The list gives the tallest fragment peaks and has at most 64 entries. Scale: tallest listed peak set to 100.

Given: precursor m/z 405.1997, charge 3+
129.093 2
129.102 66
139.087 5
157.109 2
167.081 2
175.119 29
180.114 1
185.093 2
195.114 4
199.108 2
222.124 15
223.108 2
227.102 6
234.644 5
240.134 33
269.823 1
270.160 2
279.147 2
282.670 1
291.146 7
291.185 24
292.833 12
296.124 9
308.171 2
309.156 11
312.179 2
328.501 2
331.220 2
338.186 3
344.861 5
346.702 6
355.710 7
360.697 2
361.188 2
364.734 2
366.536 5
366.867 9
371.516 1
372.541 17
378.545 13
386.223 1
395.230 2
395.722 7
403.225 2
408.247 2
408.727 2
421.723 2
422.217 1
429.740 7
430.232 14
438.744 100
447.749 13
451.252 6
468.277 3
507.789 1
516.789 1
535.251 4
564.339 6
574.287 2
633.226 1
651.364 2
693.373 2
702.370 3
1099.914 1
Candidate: [Gln->pyro-Glu]-QKS[Phospho]PEIHRR
Reliability: 0.99
Mass error: +0.7 ppm | Share of listed intensity explained: 58% | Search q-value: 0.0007 | From protein: Bcl-2-associated transcription factor 1 (BCLAF1, Q9NYF8) | Species: Homo sapiens | Neutral mass: 1212.577 Da
Assigned peaks: y1-18 157.109 | y1 175.119 | internal PE-28 199.108 | b2-18 222.124 | b2-17 223.108 | internal PE 227.102 | y3(2+) 234.644 | b2 240.134 | y6(3+) 269.823 | y4-17(2+) 282.670 | y4(2+) 291.185 | b3-98 309.156 | y2 331.220 | y5-18(2+) 346.702 | y5(2+) 355.710 | parent-98(3+) 372.541 | y6-18(2+) 395.230 | y6-17(2+) 395.722 | y7-98(2+) 438.744 | y3-17 451.252 | y3 468.277 | b5-98 535.251 | y4-17 564.339 | b5 633.226 | y5-17 693.373

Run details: Biological source: Homo sapiens. Sample conditions: material: cancer cell line. The proteins underwent trypsin digestion. Data were collected with HCD fragmentation on Q Exactive Plus.